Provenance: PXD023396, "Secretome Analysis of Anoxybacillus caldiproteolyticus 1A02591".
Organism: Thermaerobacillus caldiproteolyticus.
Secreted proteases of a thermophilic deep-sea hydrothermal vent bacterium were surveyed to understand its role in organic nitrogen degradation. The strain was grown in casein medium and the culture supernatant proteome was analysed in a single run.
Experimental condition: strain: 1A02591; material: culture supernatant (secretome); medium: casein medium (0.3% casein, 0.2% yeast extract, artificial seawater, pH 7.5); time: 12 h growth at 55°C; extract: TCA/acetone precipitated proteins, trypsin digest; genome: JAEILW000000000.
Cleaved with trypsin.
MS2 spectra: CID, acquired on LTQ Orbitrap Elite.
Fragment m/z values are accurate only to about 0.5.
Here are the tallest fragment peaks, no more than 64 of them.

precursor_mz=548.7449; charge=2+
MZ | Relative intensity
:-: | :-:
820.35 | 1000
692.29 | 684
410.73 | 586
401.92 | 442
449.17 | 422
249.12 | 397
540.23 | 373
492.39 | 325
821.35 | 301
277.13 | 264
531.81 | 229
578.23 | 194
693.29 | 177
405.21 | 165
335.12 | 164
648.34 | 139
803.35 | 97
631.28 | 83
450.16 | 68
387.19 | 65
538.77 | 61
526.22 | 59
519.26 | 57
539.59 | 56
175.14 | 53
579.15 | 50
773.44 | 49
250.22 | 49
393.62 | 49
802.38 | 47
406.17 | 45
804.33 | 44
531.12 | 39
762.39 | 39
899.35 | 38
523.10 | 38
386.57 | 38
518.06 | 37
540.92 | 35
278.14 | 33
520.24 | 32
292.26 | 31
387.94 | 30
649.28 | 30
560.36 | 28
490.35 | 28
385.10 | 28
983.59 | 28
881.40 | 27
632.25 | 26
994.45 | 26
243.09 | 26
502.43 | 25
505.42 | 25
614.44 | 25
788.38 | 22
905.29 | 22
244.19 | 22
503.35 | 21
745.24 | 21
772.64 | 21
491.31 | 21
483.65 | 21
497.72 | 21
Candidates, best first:
#1 LYQNENC[+57.0215]R, 99%
Mods: carbamidomethylation on C7 | Chemical formula: C44H69N15O16S | Calculated monoisotopic mass: 1095.4767 Da | Explained intensity: 77% | Bond coverage: 7 of 7 | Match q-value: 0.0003 | Protein: Tyrosine--tRNA ligase (tyrS, A0A7V9Z4E0) | Measured neutral mass: 1095.475 Da | Order taken from the database: none
Marked peaks: y1 at 175.14, a2 at 249.12, b2 at 277.13, y2 at 335.12, b3-H2O at 387.19, b3 at 405.21, b3 isotope at 406.17, y6++ at 410.73, y3 at 449.17, y3 isotope at 450.16, y7++ at 492.39, b4 at 519.26, precursor-H2O++ at 540.23, y4 at 578.23, y4 isotope at 579.15, b5-NH3 at 631.28, b5-NH3 isotope at 632.25, b5 at 648.34, b5 isotope at 649.28, y5 at 692.29, y5 isotope at 693.29, b6-NH3 at 745.24, b6 at 762.39, y6-H2O at 802.38, y6-NH3 at 803.35, y6-NH3 isotope at 804.33, y6 at 820.35, y6 isotope at 821.35, b7-NH3 at 905.29